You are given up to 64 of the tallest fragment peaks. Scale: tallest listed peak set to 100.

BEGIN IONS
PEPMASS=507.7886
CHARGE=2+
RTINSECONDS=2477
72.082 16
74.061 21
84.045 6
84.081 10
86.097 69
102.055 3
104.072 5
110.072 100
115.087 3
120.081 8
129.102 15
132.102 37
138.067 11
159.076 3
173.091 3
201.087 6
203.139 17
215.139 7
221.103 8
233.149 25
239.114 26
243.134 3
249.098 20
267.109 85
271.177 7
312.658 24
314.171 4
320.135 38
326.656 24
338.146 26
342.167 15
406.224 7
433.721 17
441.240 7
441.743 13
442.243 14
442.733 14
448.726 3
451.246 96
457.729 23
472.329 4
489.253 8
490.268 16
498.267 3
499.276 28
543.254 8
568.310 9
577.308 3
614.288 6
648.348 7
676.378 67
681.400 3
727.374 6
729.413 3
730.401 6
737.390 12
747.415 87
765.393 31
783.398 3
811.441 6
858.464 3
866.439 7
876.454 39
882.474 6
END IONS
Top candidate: REQEAIRL (prob. 75%) or EREQALRL (prob. 25%)
More than one peptide fits the precursor and some of the fragments.
Peak identities, taking the likeliest candidate:
* 84.045 = Imm-E-H2O
* 86.097 = Imm-L/I
* 102.055 = Imm-E
* 132.102 = y1
* 271.177 = y2-NH3
* 433.721 = b7-NH3²⁺
* 442.243 = b7²⁺
* 472.329 = y4
* 499.276 = p-NH3²⁺
* 543.254 = b4
* 614.288 = b5
* 727.374 = b6
* 729.413 = y6
* 858.464 = y7
* 866.439 = b7-NH3

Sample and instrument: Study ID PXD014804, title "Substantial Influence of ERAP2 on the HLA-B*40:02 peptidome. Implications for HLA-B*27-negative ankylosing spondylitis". The sample derives from Homo sapiens. Sample conditions: strain: HMy2.C1R transfected with HLA-B*40:02; material: B lymphoblastoid cells; extract: HLA class I-bound peptides (W6/32 immunoaffinity, acid elution). A protease was not used on the sample before the peptides were measured. Fragment spectra were generated by HCD and measured on Q Exactive.